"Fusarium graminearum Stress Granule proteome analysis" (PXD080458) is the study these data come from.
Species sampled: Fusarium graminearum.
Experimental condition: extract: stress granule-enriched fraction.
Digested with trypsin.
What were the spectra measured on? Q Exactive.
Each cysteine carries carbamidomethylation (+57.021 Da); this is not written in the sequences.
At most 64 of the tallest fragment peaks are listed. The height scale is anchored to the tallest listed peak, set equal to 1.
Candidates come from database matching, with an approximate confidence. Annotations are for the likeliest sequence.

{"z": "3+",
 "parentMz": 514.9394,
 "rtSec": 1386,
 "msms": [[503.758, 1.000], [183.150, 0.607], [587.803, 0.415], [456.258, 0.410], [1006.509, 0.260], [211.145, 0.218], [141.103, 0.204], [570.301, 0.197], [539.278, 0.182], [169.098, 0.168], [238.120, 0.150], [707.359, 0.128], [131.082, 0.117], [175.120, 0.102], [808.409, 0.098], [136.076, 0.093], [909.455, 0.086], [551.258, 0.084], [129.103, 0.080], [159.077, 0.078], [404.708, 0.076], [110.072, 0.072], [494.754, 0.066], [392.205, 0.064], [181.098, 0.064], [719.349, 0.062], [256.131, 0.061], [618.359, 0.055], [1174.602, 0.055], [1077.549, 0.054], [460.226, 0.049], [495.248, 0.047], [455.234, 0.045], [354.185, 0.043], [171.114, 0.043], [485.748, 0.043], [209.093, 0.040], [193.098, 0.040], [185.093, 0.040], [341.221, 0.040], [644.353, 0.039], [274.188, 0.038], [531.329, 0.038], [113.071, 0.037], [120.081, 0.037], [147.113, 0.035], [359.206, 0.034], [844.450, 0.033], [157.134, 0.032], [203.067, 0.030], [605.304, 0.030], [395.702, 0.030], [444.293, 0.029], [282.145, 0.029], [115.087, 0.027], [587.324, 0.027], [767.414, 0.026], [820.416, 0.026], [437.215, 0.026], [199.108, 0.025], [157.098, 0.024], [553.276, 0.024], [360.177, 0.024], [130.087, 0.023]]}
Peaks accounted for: y1 +R at 175.12 | y3 +PS at 359.21 | y4 +P at 456.26 | y5 +N at 570.30 | y6 +H at 707.36 | y6 2+ at 354.19 | y7 +T at 808.41 | y7 2+ at 404.71 | y8 +T at 909.46 | y8 2+ at 455.23 | y9 +P at 1006.51 | y9 2+ at 503.76 | y10 +A at 1077.55 | y10 2+ at 539.28 | y11 +P at 1174.60 | y11 2+ at 587.80 | y12 2+ +L at 644.35 | b2 +AS at 159.08 | b3 +P at 256.13 | y5-NH3 at 553.28 | y7-H2O 2+ at 395.70 | y9-H2O 2+ at 494.75 | y9-NH3 2+ at 495.25 | b3-H2O at 238.12 | a2 at 131.08 | int(PA-CO) at 141.10 | int(SP-CO) at 157.10 | int(PA) at 169.10 | int(PT-CO) at 171.11 | int(PT-H2O) at 181.10 | int(PL-CO) at 183.15 | int(SP) at 185.09 | int(PT) at 199.11 | int(PL) at 211.15 | int(PPS) at 282.15 | int(PTTH) at 437.22 | int(PTTHN) at 551.26 | int(PAPTTH) at 605.30 | Imm-H at 110.07
ID: ASPLPAPTTHNPPSR
Match confidence: secure
Could also be: n/a
Modified residues: none; Elemental formula: C67H107N21O21; Calculated mass: 1541.7950 Da; Mass error: +0.9 ppm; Intensity explained: 84%; Cleavages seen: 12 of 14; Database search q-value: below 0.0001; Source protein: ATP citrate synthase (FUG_LOCUS356001, A0A2H3FH63); Taxon: Gibberella zeae; Order not fixed by the main ion series: A1-S2, P13-S14